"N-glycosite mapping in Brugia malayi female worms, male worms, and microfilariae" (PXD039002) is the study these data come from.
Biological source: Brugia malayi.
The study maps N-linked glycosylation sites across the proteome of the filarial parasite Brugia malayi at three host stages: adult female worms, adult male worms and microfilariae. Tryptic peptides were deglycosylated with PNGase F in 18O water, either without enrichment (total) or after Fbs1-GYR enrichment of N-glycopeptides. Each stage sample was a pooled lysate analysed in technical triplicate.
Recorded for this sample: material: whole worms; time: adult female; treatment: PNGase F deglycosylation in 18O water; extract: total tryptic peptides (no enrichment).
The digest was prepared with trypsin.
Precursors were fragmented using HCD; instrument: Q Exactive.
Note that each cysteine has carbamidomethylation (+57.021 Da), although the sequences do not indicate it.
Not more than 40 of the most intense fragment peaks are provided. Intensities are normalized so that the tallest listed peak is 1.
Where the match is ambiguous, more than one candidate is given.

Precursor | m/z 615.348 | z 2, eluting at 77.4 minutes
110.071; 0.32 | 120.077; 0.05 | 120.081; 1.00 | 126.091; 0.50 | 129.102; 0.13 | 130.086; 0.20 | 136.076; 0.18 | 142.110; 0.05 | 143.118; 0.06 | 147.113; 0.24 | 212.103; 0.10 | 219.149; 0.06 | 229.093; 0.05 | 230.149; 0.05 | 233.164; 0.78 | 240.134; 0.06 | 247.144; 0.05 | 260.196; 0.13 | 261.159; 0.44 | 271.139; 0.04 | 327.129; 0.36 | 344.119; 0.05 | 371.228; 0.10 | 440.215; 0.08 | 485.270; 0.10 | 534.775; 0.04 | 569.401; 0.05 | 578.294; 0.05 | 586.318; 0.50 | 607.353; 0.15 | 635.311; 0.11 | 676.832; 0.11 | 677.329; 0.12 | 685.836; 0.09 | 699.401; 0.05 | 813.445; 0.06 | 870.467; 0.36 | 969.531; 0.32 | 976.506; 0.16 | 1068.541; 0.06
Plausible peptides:
#1 LFVGNLPNDLK (confident, 99%)
Modified residues: none | Formula: C57H92N14O16 | Explained intensity: 68% | Bond coverage: 7 of 10
Ions assigned: 147.113 [y(1)], 260.196 [y(2)], 586.318 [y(5)], 699.401 [y(6)], 813.445 [y(7)], 870.467 [y(8)], 969.531 [y(9)], 485.270 [y(9)^2], 261.159 [b(2)], 129.102 [y(1)-H2O], 130.086 [y(1)-NH3], 233.164 [a(2)], 212.103 [PN internal], 219.149 [FV-CO internal], 247.144 [FV internal], 271.139 [VGN internal], 327.129 [PND internal], 440.215 [LPND internal], 120.081 [immonium F]